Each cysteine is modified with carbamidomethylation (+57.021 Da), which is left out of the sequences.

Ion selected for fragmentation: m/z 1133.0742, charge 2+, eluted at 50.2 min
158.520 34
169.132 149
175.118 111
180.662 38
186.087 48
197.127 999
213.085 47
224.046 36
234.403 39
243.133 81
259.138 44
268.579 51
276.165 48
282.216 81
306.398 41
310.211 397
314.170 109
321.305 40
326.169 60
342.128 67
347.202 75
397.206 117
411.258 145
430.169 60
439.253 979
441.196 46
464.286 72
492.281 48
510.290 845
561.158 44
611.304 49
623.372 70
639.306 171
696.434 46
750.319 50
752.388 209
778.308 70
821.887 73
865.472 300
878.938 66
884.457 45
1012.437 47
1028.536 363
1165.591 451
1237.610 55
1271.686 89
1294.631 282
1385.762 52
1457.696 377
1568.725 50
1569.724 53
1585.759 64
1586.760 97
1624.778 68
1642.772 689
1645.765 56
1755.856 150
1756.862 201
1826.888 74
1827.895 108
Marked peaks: 175.118 -> y1+ +R | 276.165 -> y2+ +T | 347.202 -> y3+ +A | 639.306 -> y5+ +EY | 752.388 -> y6+ +L | 865.472 -> y7+ +L | 1028.536 -> y8+ +Y | 1165.591 -> y9+ +H | 1294.631 -> y10+ +E | 1457.696 -> y11+ +Y | 1585.759 -> y12+ +Q | 1642.772 -> y13+ +G | 821.887 -> y13++ | 1755.856 -> y14+ +I | 1826.888 -> y15+ +A | 197.127 -> b2+ +(+26.02)-LG | 310.211 -> b3+ +I | 439.253 -> b4+ +E | 510.290 -> b5+ +A | 623.372 -> b6+ +I | 1237.610 -> b11+ | 259.138 -> y2-NH3+ | 1568.725 -> y12-NH3+ | 1624.778 -> y13-H2O+ | 492.281 -> b5-H2O+ | 169.132 -> a2+ | 282.216 -> a3+ | 411.258 -> a4+ | 186.087 -> internal GQ | 243.133 -> internal IE | 314.170 -> internal IEA | 430.169 -> internal YEH | 1569.724 -> y12-NH3+ 13C | 1586.760 -> y12+ 13C | 1756.862 -> y14+ 13C | 1827.895 -> y15+ 13C
Best match: (+26.02)-LGIEAIGQYEHYLLEYATR
P(correct): 0.90
Modified residues: an acetaldehyde adduct on the N-terminus
Theoretical neutral mass: 2264.1477 Da
Error: -6.1 ppm
Explained intensity: 86%
Backbone bonds with an ion: 16 of 18
Protein's organism: Flavobacterium johnsoniae
Stretches of unproven order: L1-G2, E15-Y16

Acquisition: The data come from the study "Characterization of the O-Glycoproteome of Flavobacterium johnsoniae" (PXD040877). Sample from Flavobacterium johnsoniae UW101. Sample details: strain: UW101; material: soluble fraction; extract: SDS-PAGE gel bands, trypsin digest. Digest: trypsin. The spectra were recorded on Orbitrap Fusion Lumos.